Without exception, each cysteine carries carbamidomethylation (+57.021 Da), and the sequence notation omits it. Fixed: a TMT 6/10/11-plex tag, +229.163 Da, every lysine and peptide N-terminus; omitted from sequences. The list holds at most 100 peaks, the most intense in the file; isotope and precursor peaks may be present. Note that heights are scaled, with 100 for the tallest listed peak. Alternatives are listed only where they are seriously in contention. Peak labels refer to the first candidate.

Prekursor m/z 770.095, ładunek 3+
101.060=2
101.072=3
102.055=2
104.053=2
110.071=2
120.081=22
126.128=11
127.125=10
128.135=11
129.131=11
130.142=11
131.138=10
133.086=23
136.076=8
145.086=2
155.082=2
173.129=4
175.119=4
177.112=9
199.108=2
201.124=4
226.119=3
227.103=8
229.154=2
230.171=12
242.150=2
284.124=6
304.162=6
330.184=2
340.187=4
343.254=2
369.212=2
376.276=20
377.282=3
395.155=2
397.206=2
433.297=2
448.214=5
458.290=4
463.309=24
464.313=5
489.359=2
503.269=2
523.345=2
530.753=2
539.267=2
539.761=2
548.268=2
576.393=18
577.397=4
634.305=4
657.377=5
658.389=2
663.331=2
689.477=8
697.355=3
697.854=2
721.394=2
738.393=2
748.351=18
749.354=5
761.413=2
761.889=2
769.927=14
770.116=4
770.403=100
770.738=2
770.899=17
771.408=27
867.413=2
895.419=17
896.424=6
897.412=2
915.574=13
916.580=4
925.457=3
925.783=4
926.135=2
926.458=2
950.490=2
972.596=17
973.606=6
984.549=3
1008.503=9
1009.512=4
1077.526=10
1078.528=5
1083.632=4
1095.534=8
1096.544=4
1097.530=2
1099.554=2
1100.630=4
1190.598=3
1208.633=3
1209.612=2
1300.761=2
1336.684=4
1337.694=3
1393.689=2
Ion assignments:
376.276,y1
463.309,y2
576.393,y3
689.477,y4
915.574,y6
458.290,y6++
972.596,y7
1300.761,y10
503.269,b3
634.305,b4
748.351,b5
895.419,b6
1008.503,b7
1095.534,b8
1208.633,b9
1336.684,b10
1393.689,b11
1083.632,y8-NH3
1077.526,b8-H2O
1190.598,b9-H2O
155.082,internal GP
173.129,internal IS-CO
199.108,internal PE-CO
201.124,internal IS
227.103,internal PE
242.150,internal IQ
284.124,internal GPE
340.187,internal PEL
397.206,internal GPEL
101.072,imm(Q)
102.055,imm(E)
104.053,imm(M)
120.081,imm(F)
230.171,cleaved tag
126.128,tag reporter
127.125,tag reporter
128.135,tag reporter
129.131,tag reporter
130.142,tag reporter
131.138,tag reporter
377.282,y1 13C
464.313,y2 13C
577.397,y3 13C
749.354,b5 13C
896.424,b6 13C
916.580,y6 13C
973.606,y7 13C
1009.512,b7 13C
1078.528,b8-H2O 13C
1096.544,b8 13C
1337.694,b10 13C
Putative peptide: ESGMNFISIQGPELLSK, probability 99%
Chemical formula: C97[13C]8H172N22[15N]2O31S; Bonds covered: 13 of 16; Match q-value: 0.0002; Protein: Peroxisomal ATPase PEX1 (Pex1, D3ZZB2); Species: Rattus norvegicus; Residues whose order the peaks leave open: E1-G3, P12-E13

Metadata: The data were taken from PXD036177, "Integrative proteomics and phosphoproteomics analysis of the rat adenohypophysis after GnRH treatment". The sample analysed here came from Rattus norvegicus. Sample conditions: material: adenohypophysis; multiplexed conditions: negative control and GnRH (gonadorelin) treated. Protein cleavage by trypsin. The mass spectrometer used was Q Exactive HF, with HCD as the fragmentation method.